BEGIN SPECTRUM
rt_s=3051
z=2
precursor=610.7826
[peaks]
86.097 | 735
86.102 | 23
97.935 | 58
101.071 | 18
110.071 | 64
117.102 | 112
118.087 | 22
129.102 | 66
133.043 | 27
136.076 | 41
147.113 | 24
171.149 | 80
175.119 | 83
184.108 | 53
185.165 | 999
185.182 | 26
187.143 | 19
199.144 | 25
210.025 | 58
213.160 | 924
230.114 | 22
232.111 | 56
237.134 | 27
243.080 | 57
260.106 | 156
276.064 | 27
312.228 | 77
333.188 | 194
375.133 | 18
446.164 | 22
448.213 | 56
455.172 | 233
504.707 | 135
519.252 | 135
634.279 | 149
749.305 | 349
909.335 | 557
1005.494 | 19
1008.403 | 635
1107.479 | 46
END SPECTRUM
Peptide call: IVVC[Carbamidomethyl]DDADSAR
Confidence: 0.99
Next best: none in contention
Modified residues: carbamidomethylation on C4
Chemical formula: C48H81N15O20S
Theoretical neutral mass: 1219.5503 Da
Cleavages seen: 9 of 10
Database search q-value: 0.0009
Cleavage: one end was not made by the enzyme
Explained peaks: 86.10 = imm(L/I) | 133.04 = imm(C(cam)) | 171.15 = int(VV-CO) | 175.12 = y1 | 185.17 = a2 | 199.14 = int(VV) | 213.16 = b2 | 232.11 = int(VC[Carbamidomethyl]-CO) | 260.11 = int(VC[Carbamidomethyl]) | 276.06 = int(C[Carbamidomethyl]D) | 312.23 = b3 | 333.19 = y3 | 375.13 = int(VC[Carbamidomethyl]D) | 446.16 = y8-H2O++ | 448.21 = y4 | 455.17 = y8++ | 504.71 = y9++ | 519.25 = y5 | 634.28 = y6 | 749.31 = y7 | 909.34 = y8 | 1008.40 = y9 | 1107.48 = y10

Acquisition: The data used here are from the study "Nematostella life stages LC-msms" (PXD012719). The material is from Nematostella vectensis. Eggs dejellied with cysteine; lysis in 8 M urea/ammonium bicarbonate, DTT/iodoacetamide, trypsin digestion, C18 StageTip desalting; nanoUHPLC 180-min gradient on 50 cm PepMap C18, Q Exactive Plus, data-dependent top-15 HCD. Enzyme: trypsin. The peptide ions were fragmented by HCD.